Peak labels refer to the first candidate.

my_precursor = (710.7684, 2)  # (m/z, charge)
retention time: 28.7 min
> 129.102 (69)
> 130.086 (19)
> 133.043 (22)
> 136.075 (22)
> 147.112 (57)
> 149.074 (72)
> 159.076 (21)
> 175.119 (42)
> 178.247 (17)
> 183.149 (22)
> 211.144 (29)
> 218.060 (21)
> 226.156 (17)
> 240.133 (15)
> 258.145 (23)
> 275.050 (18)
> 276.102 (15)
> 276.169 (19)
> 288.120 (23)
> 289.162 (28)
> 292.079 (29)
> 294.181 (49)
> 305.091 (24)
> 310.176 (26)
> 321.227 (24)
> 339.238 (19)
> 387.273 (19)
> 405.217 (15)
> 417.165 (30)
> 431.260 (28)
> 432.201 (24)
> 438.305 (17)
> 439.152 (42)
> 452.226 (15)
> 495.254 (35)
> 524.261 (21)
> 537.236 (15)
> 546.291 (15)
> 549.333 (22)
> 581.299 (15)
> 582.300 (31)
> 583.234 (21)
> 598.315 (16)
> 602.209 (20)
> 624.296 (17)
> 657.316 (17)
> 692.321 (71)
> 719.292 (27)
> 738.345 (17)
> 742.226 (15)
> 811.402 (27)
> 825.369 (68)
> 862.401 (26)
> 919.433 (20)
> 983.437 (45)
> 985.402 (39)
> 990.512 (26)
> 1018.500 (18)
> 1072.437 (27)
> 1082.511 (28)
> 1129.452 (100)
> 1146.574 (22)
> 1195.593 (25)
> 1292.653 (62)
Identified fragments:
y1-H2O 129.102
y1-NH3 130.086
imm. C(cam) 133.043
imm. Y 136.075
y1 147.112
b2 292.079
int(C(+57.02)GS) 305.091
y2 310.176
y4 495.254
y5 624.296
y6 738.345
y7 825.369
y8 985.402
y9 1072.437
y10 1129.452
Matches:
1. MC(+57.02)GSC(+57.02)SNENAYK	very high
PTMs: carbamidomethylation on C2 and carbamidomethylation on C5
Elemental formula: C54H85N17O22S3
Theoretical neutral mass: 1419.5217 Da
Mass error: +0.4 ppm
Bond coverage: 9 of 11
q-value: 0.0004
Protein: (S)-3-amino-2-methylpropionate transaminase (g.39442, A0A1B6FKA1)
Precursor neutral mass: 1419.522 Da
Peptide ends: one end was not made by the enzyme
Stretches of unproven order: M1-C2, N9-A10

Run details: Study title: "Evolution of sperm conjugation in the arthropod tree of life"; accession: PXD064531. Proteolysis: trypsin. MS used: Orbitrap Fusion Lumos.